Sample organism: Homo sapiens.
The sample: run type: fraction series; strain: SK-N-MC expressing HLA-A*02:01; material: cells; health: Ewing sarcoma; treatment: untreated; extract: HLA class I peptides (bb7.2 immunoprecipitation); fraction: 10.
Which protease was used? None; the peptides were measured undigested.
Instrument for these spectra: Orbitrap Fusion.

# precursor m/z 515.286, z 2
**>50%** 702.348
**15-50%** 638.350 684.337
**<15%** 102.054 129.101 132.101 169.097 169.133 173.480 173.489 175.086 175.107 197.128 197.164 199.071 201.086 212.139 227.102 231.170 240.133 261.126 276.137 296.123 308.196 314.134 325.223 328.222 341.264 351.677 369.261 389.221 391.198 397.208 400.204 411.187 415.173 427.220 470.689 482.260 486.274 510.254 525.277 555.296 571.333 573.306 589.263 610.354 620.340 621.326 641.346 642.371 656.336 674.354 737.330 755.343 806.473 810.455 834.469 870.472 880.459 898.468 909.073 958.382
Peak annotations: 132.10 [y(1)] | 231.17 [y(2)] | 328.22 [y(3)] | 641.35 [y(6)] | 276.14 [b(2)] | 389.22 [b(3)] | 486.27 [b(4)] | 573.31 [b(5)] | 702.35 [b(6)] | 351.68 [b(6)^2+] | 400.20 [b(7)^2+] | 898.47 [b(8)] | 212.14 [b(2)-CH4SO] | 325.22 [b(3)-CH4SO] | 555.30 [b(5)-H2O] | 638.35 [b(6)-CH4SO] | 684.34 [b(6)-H2O] | 391.20 [b(7)-H2O^2+] | 834.47 [b(8)-CH4SO] | 880.46 [b(8)-H2O] | 674.35 [a(6)] | 870.47 [a(8)] | 169.13 [internal-PV-CO] | 197.13 [internal-PV] | 227.10 [internal-EP] | 261.13 [internal-M[+15.9949]L] | 296.12 [internal-PSE-H2O] | 314.13 [internal-PSE] | 411.19 [internal-PSEP] | 427.22 [internal-LPSE] | 510.25 [internal-PSEPV] | 102.05 [immonium E]
Top hit: KM[+15.9949]LPSEPVL (confident, 99%)
Calculated monoisotopic mass: 1028.5576 Da | Cleavages seen: 7 of 8 | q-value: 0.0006 | Protein: WD repeat-containing protein 36 (WDR36, Q8NI36) | Residues: 850-858 | Precursor neutral mass: 1028.557 Da | Residues whose order the peaks leave open: K1-M2